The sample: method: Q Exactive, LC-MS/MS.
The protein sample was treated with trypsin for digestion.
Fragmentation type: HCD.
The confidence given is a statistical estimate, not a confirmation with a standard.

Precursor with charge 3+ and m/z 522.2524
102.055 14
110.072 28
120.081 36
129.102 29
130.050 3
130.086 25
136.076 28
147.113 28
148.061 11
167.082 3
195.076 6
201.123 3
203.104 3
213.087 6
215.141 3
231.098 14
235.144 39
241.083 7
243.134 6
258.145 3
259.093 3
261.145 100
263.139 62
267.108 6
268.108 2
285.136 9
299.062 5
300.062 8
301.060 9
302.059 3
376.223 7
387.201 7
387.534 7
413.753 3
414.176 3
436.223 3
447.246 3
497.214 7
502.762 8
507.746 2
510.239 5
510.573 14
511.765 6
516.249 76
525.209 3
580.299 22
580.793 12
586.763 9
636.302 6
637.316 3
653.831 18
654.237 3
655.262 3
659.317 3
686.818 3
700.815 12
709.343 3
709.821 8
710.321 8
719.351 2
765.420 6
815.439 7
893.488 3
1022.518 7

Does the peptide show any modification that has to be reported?
Nope.

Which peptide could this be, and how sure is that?
EEFHEQSFRVEK (high)

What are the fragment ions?
102.055 [a1]; 110.072 [H immonium]; 120.081 [F immonium]; 129.102 [y1-H2O]; 130.086 [y1-NH3]; 147.113 [y1]; 231.098 [a2]; 241.083 [b2-H2O]; 258.145 [y2-H2O]; 259.093 [b2]; 267.108 [internal HE]; 285.136 [internal FH]; 387.201 [y9+++]; 387.534 [y9+++ isotope]; 414.176 [internal EFH]; 436.223 [y10+++]; 447.246 [y7++]; 502.762 [y8-H2O++]; 511.765 [y8++]; 516.249 [p-H2O+++]; 525.209 [b4-H2O]; 580.299 [y9++]; 586.763 [b9-H2O++]; 636.302 [b10-H2O++]; 653.831 [y10++]; 700.815 [b11-H2O++]; 709.343 [y11-H2O++]; 709.821 [b11++]; 710.321 [b11++ isotope]; 765.420 [y6]; 893.488 [y7]; 1022.518 [y8]